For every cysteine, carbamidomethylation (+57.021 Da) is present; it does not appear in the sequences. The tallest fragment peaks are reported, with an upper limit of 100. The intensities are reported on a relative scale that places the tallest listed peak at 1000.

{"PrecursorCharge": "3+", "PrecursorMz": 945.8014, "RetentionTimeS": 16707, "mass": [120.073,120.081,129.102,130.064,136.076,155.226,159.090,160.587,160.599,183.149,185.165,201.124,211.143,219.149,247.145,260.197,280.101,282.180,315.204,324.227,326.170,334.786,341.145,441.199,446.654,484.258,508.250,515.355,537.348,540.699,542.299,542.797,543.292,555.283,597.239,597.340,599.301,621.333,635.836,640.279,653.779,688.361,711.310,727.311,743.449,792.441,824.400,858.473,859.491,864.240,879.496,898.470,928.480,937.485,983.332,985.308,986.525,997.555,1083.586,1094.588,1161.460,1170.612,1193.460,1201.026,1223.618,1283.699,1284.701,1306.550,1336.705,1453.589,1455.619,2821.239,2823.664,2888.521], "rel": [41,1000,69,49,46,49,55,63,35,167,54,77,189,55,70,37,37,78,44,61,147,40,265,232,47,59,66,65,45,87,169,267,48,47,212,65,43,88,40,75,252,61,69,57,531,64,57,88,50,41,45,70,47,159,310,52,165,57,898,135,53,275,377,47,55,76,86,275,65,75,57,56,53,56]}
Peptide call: AFGDSNCCAPLIFVLSPGADPMAALLK
Confidence in the match: fairly confident, 90%
Could also be: none
PTMs: only the fixed ones
Formula: C126H199N31O37S3
Theoretical neutral mass: 2834.3805 Da
Mass error: +0.6 ppm
Explained intensity: 60%
Order not fixed by the main ion series: A1-A9, P10-L11, F13-V14, G18-A19, P21-M22, A23-L25, L26-K27
Explained peaks: 260.197 [y2], 515.355 [y5], 743.449 [y7], 858.473 [y8], 986.525 [y10], 1083.586 [y11], 542.299 [y11^2], 1170.612 [y12], 1283.699 [y13], 983.332 [b9], 1193.460 [b11], 1306.550 [b12], 129.102 [y1-H2O], 183.149 [internal PL-CO], 201.124 [internal LS], 211.143 [internal PL], 219.149 [internal FV-CO], 247.145 [internal FV], 282.180 [internal APL], 324.227 [internal PLI], 341.145 [internal PGAD], 484.258 [internal PMAAL], 597.340 [internal PMAALL], 120.081 [imm. F], 1284.701 [y13+i]

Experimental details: The sample analysed here came from Homo sapiens. Sample details: material: ejaculated spermatozoa. The digesting enzyme was trypsin. Fragmentation was done with HCD.